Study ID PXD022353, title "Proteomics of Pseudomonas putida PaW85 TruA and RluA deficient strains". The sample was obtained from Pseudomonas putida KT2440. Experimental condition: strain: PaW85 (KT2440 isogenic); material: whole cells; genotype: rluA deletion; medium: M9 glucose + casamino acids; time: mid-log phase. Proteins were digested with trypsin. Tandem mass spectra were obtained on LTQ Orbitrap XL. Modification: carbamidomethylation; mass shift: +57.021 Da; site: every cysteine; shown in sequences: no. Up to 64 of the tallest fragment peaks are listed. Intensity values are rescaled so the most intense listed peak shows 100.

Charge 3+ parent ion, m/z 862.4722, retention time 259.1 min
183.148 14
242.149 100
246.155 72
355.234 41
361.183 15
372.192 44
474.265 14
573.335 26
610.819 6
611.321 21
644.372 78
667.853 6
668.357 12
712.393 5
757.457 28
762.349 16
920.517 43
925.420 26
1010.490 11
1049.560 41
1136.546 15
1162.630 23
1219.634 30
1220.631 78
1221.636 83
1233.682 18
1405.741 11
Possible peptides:
1) LQLPSPAMQTLTAALEYLAVLDAR, 99%
Calculated mass: 2584.3935 Da
Error: +0.5 ppm
Explained intensity: 54%
Cleavages seen: 11 of 23
From protein: Uncharacterized protein (PP_1717, Q88M57)
Taxon: Pseudomonas putida
Observed mass: 2584.395 Da
Annotation: 242.149 b2+; 644.372 y6+; 246.155 y2+; 920.517 y8+; 355.234 b3+; 1049.560 y9+; 757.457 y7+; 573.335 y5+; 1233.682 y11+; 361.183 y3+; 474.265 y4+